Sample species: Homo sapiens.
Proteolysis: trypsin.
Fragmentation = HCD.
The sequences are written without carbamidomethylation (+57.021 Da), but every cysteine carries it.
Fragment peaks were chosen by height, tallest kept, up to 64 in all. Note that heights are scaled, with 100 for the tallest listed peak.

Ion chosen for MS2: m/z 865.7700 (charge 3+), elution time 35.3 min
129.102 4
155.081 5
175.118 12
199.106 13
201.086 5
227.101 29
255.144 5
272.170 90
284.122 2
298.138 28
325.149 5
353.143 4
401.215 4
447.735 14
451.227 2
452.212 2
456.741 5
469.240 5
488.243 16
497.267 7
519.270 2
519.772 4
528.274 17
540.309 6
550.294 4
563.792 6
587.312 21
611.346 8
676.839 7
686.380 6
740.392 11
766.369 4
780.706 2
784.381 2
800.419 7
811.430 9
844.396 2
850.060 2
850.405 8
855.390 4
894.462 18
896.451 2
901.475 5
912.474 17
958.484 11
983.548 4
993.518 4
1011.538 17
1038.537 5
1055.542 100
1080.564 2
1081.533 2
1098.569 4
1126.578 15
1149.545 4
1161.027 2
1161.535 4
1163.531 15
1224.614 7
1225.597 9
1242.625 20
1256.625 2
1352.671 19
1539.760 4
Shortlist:
  [Acetyl]-KELQAEATVSGSPEAPGTNVVSEPR | 90%
PTMs: acetylation on the N-terminus
Chemical formula: C109H179N31O42
Calculated monoisotopic mass: 2594.2824 Da
Precursor mass error: +2.2 ppm
Backbone bonds with an ion: 12 of 24
From protein: UBX domain-containing protein 6 (UBXN6, Q9BZV1)
Taxon: Homo sapiens
Precursor neutral mass: 2594.288 Da
Fragment annotation: y1 = 175.12 | y2 = 272.17 | y3 = 401.22 | y4 = 488.24 | y5 = 587.31 | y6 = 686.38 | y7 = 800.42 | y8 = 901.48 | y9 = 958.48 | y10 = 1055.54 | y10^2 = 528.27 | y11 = 1126.58 | y11^2 = 563.79 | y13 = 1352.67 | y13^2 = 676.84 | y2-17 = 255.14 | y10-18^2 = 519.27 | b12-18 = 1225.60 | int. PG = 155.08 | int. PE-28 = 199.11 | int. AE = 201.09 | int. PE = 227.10 | int. PEA = 298.14 | int. PEAPG = 452.21 | int. PGTNV = 469.24